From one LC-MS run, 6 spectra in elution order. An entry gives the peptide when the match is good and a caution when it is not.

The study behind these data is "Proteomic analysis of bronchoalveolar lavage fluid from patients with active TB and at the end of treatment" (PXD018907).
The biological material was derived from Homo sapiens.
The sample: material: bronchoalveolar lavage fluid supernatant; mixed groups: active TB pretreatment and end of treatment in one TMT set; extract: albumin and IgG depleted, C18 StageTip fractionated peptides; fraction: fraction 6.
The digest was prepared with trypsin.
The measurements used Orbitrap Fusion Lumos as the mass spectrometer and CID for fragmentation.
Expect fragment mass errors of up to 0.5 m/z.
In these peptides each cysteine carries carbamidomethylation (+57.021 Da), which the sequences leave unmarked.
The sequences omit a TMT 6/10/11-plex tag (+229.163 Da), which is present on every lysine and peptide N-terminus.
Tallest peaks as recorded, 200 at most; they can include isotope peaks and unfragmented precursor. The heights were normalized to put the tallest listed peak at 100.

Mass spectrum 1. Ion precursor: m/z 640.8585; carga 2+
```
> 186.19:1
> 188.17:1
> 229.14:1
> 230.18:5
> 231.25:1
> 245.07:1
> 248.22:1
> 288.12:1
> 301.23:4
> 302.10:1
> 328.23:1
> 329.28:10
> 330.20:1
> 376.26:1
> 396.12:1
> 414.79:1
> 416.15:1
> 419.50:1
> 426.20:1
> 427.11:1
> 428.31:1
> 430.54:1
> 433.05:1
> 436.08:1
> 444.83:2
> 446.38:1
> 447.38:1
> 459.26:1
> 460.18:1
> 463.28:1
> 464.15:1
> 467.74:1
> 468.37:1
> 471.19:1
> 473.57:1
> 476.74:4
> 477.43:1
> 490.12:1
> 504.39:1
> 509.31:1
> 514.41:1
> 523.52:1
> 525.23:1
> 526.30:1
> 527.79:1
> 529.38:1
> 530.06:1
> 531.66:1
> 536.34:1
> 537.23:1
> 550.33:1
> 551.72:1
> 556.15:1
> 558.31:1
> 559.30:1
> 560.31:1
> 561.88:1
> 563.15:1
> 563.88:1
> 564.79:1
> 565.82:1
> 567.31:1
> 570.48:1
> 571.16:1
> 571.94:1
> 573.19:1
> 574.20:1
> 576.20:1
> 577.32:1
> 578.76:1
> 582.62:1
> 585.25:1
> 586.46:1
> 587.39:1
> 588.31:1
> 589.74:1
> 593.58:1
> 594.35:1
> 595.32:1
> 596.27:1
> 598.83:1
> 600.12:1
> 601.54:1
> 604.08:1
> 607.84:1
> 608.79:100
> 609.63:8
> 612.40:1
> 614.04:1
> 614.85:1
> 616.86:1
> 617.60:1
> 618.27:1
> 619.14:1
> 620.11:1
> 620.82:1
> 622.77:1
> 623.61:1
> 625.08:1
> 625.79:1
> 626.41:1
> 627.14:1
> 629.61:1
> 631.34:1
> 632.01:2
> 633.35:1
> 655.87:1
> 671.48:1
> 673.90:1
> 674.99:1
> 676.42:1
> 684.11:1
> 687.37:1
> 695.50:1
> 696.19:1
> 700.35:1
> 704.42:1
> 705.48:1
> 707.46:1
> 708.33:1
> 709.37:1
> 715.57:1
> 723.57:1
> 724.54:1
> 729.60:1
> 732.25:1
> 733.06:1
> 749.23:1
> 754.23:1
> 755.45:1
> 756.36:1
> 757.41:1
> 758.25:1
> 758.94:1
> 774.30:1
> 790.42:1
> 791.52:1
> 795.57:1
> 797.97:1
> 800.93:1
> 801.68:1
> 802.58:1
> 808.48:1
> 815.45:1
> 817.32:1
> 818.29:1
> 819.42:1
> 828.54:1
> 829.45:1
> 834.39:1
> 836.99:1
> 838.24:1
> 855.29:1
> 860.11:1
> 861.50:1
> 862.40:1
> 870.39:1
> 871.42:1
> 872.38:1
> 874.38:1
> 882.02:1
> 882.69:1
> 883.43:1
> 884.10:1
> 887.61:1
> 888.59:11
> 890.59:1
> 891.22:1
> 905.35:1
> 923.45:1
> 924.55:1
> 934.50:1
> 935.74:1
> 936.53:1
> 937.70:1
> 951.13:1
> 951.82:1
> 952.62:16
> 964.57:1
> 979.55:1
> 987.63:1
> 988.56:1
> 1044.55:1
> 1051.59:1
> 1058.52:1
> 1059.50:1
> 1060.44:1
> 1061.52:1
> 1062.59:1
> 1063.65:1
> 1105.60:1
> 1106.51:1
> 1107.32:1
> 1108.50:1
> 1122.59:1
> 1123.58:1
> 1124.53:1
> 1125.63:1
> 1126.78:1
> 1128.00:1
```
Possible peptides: {"VPM(+15.99)MNSK": "moderate", "VPMM(+15.99)NSK": "very weak"}
Identified fragments (first sequence): 301.23 = a1 | 329.28 = b1 | 476.74 = y6(2+) | 888.59 = b6-17 | 952.62 = y6

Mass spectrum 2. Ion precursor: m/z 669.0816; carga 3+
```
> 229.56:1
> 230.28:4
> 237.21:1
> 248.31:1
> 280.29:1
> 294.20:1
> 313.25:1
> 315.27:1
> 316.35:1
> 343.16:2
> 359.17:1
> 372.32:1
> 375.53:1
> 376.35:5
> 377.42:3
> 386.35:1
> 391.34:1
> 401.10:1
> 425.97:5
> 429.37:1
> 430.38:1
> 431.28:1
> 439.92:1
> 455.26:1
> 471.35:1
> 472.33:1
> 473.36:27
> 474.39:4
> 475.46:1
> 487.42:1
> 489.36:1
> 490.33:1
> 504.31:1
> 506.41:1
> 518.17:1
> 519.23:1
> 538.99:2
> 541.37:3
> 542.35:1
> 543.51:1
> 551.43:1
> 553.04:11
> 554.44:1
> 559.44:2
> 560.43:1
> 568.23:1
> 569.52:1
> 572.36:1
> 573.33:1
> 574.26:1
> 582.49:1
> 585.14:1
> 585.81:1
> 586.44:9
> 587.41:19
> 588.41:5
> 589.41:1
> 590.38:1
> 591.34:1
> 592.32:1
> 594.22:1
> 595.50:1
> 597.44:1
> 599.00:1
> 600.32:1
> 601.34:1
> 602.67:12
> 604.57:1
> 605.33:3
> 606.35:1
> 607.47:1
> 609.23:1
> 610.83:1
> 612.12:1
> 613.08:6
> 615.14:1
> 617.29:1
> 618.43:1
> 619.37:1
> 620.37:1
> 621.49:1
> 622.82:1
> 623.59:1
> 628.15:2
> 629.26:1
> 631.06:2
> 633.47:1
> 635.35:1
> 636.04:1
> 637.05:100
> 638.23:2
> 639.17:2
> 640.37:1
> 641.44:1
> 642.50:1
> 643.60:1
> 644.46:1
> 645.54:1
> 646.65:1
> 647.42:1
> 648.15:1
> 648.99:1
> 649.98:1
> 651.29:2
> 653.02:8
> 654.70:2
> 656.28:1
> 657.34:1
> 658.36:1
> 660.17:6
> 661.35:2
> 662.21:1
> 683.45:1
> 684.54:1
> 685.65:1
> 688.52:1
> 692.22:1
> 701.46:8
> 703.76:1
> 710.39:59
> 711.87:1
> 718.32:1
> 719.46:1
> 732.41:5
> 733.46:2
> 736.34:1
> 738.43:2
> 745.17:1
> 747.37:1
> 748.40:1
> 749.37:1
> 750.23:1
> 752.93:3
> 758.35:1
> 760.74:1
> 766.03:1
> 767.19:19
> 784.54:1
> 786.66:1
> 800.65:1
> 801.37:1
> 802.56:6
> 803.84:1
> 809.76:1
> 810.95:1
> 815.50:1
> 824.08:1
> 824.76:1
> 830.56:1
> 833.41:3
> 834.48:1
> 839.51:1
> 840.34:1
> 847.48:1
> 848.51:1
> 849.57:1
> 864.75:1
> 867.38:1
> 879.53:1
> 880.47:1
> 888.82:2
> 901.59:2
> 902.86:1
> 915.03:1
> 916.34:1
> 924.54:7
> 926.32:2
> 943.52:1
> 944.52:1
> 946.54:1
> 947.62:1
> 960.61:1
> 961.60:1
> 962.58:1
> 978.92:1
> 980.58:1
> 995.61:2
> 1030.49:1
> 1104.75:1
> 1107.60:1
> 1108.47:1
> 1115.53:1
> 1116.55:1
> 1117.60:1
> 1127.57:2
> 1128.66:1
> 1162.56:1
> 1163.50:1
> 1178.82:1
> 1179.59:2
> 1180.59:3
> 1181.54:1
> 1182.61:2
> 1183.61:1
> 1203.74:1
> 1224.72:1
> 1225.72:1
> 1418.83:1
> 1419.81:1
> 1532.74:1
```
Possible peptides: {"KPPPPEVTDLPK": "very strong"}
PTMs: only the fixed ones
Share of listed intensity explained: 42%
Bonds covered: 8 of 11
Identified fragments: 376.35 = y1 | 473.36 = y2 | 474.39 = y2 M+1 | 553.04 = b6(2+) | 586.44 = y3 | 587.41 = b1 | 588.41 = b1 M+1 | 602.67 = b7(2+) | 613.08 = y9(2+) | 653.02 = b8(2+) | 701.46 = y4 | 710.39 = b9(2+) or y11(2+) | 767.19 = b10(2+) | 802.56 = y5 | 901.59 = y6

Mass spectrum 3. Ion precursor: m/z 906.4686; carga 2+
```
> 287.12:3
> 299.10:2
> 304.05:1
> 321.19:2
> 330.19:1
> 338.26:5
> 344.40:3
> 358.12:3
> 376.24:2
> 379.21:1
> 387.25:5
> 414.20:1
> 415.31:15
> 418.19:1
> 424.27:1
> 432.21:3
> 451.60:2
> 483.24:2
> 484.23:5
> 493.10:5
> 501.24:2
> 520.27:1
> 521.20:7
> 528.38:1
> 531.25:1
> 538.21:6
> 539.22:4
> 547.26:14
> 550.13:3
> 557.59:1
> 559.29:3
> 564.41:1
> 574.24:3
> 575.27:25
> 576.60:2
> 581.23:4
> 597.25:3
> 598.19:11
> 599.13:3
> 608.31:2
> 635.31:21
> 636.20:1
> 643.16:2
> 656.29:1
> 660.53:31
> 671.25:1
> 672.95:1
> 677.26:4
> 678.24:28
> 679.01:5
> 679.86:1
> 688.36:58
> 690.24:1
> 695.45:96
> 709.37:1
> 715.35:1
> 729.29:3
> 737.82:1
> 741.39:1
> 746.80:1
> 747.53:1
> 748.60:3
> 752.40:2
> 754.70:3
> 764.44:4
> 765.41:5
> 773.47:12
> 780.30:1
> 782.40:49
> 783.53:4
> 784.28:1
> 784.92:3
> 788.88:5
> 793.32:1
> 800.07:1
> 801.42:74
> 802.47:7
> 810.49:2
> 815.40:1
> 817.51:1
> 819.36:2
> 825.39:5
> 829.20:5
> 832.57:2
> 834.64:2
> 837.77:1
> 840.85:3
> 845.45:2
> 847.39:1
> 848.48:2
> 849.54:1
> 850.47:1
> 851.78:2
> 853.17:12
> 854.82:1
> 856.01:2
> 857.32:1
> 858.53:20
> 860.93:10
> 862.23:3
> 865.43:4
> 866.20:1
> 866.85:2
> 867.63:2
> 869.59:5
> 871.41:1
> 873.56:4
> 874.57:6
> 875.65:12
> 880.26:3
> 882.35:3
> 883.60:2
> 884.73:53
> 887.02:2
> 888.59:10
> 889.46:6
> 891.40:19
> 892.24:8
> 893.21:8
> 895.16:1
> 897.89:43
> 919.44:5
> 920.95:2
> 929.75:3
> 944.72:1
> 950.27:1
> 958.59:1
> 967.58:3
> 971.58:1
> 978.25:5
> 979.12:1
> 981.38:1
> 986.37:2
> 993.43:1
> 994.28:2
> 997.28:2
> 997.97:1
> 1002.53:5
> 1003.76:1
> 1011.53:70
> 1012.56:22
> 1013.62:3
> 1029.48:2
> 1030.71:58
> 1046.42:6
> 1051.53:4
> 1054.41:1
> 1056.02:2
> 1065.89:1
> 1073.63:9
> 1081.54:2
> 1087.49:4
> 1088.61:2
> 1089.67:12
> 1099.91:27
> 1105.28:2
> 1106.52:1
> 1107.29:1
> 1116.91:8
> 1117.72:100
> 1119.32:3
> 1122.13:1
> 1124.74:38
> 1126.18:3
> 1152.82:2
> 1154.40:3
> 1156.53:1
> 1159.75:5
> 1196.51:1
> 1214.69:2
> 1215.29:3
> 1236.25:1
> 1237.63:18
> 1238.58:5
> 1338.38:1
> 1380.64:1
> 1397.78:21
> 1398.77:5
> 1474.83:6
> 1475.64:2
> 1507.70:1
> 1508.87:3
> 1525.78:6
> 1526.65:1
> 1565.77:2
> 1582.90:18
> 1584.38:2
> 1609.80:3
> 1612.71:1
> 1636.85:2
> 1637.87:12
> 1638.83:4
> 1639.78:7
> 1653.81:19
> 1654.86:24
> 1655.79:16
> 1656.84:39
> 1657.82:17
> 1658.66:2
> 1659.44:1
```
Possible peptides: {"GQCLITQSPPYYR": "very strong"}
PTMs: only the fixed ones
Share of listed intensity explained: 53%
Bonds covered: 10 of 12
Identified fragments: 287.12 = b1 | 338.26 = y2 | 387.25 = a2 | 415.31 = b2 | 484.23 = y3-17 | 547.26 = a3 | 575.27 = b3 | 581.23 = y4-17 | 598.19 = y4 | 599.13 = y4 M+1 | 678.24 = y5-17 | 688.36 = b4 | 695.45 = y5 | 764.44 = y6-18 | 765.41 = y6-17 | 773.47 = a5 | 782.40 = y6 | 801.42 = b5 | 802.47 = b5 M+1 | 874.57 = a6 | 897.89 = precursor-18(2+) | 1011.53 = y8 | 1030.71 = b7 | 1089.67 = a8 | 1117.72 = b8 | 1124.74 = y9 | 1237.63 = y10 | 1238.58 = y10 M+1 | 1397.78 = y11 | 1398.77 = y11 M+1 | 1474.83 = b11 | 1475.64 = b11 M+1 | 1525.78 = y12 | 1526.65 = y12 M+1 | 1637.87 = b12 | 1638.83 = b12 M+1

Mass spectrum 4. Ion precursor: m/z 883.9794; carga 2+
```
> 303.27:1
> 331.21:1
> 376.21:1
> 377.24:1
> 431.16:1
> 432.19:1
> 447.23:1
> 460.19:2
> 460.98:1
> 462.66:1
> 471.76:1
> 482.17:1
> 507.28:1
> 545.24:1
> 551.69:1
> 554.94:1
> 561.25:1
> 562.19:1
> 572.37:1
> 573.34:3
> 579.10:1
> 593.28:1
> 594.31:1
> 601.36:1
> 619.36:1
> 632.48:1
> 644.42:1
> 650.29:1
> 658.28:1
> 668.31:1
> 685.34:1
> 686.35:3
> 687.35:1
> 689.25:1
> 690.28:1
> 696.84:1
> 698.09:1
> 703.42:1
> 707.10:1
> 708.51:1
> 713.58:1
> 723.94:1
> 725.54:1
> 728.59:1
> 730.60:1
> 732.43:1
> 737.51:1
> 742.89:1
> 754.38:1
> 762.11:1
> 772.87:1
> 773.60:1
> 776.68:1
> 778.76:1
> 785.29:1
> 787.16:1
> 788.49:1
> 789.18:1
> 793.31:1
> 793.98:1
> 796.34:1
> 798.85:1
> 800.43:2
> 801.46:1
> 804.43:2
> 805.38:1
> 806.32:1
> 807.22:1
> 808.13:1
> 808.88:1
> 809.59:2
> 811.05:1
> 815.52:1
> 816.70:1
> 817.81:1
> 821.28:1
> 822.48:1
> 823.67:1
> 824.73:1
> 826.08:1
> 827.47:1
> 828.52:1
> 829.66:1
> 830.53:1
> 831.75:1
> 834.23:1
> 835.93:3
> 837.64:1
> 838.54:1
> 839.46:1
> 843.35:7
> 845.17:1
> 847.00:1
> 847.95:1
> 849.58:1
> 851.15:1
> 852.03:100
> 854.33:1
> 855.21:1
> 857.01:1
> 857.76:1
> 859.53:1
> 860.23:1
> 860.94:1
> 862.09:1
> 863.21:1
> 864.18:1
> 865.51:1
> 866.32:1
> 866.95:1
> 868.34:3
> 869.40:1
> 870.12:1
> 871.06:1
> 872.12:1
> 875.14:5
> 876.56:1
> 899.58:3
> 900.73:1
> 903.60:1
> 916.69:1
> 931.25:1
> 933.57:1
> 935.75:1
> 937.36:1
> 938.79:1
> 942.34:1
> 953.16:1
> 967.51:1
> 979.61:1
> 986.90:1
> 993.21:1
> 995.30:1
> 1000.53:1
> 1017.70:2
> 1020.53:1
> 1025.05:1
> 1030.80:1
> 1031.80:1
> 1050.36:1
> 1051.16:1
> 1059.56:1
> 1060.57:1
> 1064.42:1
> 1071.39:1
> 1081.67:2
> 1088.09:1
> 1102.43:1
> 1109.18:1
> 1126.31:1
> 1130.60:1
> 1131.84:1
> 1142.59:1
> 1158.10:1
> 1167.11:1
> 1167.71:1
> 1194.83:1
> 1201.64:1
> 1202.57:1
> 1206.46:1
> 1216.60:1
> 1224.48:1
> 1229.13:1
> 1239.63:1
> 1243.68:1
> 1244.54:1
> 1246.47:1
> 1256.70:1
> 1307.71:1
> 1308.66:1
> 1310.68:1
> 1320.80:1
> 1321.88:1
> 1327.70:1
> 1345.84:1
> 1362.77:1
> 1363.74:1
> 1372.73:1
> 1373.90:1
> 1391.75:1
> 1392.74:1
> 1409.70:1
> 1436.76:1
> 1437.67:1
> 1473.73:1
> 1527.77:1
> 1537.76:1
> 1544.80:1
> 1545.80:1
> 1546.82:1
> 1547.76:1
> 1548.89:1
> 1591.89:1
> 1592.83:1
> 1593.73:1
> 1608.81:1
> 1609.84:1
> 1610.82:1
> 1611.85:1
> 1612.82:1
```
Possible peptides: {"TELLNVCM(+15.99)NAK": "strong"}
PTMs: oxidation on M8
Share of listed intensity explained: 12%
Bonds covered: 5 of 10
Identified fragments: 460.19 = b2 | 573.34 = b3 | 686.35 = b4 | 687.35 = b4 M+1 | 800.43 = b5 | 801.46 = b5 M+1 | 868.34 = y5 | 869.40 = y5 M+1 | 875.14 = precursor-18(2+) | 899.58 = b6 | 900.73 = b6 M+1 | 1081.67 = y7

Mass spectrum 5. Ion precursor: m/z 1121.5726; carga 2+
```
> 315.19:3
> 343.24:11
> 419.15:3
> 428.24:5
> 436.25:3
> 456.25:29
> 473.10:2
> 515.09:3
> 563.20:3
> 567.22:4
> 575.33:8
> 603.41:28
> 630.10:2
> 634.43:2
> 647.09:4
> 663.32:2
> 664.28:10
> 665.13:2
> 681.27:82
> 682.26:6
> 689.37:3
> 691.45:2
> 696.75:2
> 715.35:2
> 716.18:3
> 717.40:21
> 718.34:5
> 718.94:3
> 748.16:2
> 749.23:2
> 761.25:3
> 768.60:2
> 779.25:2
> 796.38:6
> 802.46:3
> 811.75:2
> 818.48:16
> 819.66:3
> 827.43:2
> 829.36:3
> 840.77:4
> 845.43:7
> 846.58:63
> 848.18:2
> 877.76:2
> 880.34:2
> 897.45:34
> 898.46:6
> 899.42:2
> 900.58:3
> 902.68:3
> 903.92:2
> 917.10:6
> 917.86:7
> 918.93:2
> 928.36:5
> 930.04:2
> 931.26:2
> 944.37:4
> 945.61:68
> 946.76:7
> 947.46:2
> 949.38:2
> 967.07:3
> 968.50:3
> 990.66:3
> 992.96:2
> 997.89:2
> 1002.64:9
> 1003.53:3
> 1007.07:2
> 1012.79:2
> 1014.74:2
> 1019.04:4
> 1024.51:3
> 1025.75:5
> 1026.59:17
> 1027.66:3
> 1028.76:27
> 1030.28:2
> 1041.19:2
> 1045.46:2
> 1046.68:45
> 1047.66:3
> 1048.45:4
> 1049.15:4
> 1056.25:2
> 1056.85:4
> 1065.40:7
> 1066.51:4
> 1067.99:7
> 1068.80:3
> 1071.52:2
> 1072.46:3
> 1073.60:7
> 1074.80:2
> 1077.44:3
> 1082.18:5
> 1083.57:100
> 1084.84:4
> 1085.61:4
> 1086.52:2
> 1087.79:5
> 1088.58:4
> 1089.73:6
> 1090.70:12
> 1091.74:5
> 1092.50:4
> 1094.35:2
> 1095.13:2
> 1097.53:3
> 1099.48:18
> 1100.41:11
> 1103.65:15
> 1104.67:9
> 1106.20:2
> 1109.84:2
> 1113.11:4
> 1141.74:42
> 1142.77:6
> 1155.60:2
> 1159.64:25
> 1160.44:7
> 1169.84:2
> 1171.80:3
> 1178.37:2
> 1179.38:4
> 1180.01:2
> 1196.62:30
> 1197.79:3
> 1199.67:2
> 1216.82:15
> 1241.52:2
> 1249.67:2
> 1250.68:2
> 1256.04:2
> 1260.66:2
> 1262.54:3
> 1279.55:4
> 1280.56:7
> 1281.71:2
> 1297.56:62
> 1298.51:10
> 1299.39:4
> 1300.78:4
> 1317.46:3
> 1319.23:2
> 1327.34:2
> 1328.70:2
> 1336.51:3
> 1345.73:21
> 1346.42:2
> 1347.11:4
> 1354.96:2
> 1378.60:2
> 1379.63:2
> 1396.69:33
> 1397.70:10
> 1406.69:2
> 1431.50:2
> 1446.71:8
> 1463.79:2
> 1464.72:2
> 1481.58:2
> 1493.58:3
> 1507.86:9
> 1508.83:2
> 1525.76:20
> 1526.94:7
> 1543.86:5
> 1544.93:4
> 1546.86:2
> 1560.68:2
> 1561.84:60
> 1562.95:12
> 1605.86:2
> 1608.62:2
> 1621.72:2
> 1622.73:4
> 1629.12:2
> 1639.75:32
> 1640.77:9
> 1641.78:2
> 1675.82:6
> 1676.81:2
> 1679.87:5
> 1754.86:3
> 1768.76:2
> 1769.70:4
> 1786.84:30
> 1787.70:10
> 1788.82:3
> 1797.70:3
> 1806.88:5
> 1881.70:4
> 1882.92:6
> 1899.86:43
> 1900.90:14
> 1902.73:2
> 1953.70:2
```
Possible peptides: {"ILFNEVTIGETDNMFNR": "very strong"}
PTMs: only the fixed ones
Share of listed intensity explained: 71%
Bonds covered: 14 of 16
Identified fragments: 343.24 = b1 | 436.25 = y3 | 456.25 = b2 | 567.22 = y4 | 603.41 = b3 | 664.28 = y5-17 | 665.13 = y5-17 M+1 | 681.27 = y5 | 682.26 = y5 M+1 | 717.40 = b4 | 718.34 = b4 M+1 | 796.38 = y6 | 818.48 = a5 | 846.58 = b5 | 897.45 = y7 | 898.46 = y7 M+1 | 945.61 = b6 | 946.76 = b6 M+1 | 1026.59 = y8 | 1027.66 = y8 M+1 | 1028.76 = b7-18 | 1046.68 = b7 | 1047.66 = b7 M+1 | 1083.57 = y9 | 1141.74 = b8-18 | 1159.64 = b8 | 1160.44 = b8 M+1 | 1196.62 = y10 | 1197.79 = y10 M+1 | 1199.67 = b9-17 | 1216.82 = b9 | 1280.56 = y11-17 | 1281.71 = y11-17 M+1 | 1297.56 = y11 | 1298.51 = y11 M+1 | 1345.73 = b10 | 1379.63 = y12-17 | 1396.69 = y12 | 1397.70 = y12 M+1 | 1446.71 = b11 | 1507.86 = y13-18 | 1525.76 = y13 | 1526.94 = y13 M+1 | 1543.86 = b12-18 | 1561.84 = b12 | 1562.95 = b12 M+1 | 1621.72 = y14-18 | 1622.73 = y14-17 | 1639.75 = y14 | 1640.77 = y14 M+1 | 1675.82 = b13 | 1676.81 = b13 M+1 | 1786.84 = y15 | 1787.70 = y15 M+1 | 1806.88 = b14 | 1882.92 = y16-17 | 1899.86 = y16 | 1900.90 = y16 M+1

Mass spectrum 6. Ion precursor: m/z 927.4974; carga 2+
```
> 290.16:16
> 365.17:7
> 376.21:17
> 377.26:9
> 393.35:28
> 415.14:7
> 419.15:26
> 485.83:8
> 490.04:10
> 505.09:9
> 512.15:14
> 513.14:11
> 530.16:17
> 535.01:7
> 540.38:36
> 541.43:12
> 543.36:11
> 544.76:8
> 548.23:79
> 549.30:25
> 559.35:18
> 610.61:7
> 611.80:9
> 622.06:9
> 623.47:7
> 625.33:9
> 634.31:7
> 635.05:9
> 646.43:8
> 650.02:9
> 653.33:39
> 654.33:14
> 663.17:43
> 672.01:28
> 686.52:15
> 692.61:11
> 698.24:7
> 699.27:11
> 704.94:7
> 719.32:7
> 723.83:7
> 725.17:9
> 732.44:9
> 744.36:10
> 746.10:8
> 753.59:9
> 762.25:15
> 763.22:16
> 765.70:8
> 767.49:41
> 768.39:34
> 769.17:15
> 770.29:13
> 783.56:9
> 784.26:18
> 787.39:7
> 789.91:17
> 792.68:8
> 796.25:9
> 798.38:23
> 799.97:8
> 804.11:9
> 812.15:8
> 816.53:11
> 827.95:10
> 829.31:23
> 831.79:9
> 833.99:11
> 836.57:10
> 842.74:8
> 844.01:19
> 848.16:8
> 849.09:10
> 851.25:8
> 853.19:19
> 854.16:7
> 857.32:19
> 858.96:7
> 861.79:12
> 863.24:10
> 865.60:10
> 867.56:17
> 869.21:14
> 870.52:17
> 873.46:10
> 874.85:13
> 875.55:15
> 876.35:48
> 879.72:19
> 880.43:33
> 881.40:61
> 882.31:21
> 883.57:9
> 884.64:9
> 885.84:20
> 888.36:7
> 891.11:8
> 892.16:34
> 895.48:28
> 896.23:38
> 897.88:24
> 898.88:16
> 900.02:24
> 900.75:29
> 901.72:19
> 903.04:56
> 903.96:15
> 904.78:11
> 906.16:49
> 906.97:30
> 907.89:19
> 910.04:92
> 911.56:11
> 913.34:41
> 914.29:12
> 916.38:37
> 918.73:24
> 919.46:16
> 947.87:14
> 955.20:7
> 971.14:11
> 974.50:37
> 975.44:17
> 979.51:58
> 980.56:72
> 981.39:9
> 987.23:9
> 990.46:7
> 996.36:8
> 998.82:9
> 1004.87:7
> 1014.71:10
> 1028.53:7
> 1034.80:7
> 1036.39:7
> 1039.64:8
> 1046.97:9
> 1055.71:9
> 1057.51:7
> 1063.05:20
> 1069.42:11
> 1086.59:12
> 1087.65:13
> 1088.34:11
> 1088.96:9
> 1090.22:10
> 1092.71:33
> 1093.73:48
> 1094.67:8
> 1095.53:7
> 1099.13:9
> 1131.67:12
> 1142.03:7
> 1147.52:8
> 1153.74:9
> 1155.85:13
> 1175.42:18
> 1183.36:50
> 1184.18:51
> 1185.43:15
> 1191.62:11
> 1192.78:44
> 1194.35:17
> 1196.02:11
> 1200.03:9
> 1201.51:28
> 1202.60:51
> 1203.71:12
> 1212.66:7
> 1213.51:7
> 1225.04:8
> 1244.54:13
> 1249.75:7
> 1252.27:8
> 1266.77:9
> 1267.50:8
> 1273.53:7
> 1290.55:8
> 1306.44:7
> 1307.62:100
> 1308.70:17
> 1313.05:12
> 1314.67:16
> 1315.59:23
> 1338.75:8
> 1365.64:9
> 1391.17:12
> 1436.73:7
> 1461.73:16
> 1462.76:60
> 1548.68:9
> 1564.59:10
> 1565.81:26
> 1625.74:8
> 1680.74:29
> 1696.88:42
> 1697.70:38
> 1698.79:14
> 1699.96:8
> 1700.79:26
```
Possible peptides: {"YFLNLVLVDEEDR": "very strong"}
PTMs: only the fixed ones
Share of listed intensity explained: 19%
Bonds covered: 11 of 12
Identified fragments: 290.16 = y2 | 365.17 = a1 | 393.35 = b1 | 419.15 = y3 | 540.38 = b2 | 541.43 = b2 M+1 | 548.23 = y4 | 549.30 = y4 M+1 | 625.33 = a3 | 653.33 = b3 | 654.33 = b3 M+1 | 663.17 = y5 | 762.25 = y6 | 767.49 = b4 | 875.55 = y7 | 880.43 = b5 | 918.73 = precursor-18(2+) | 974.50 = y8 | 975.44 = y8 M+1 | 979.51 = b6 | 1087.65 = y9 | 1092.71 = b7 | 1191.62 = b8 | 1201.51 = y10 | 1314.67 = y11 | 1461.73 = y12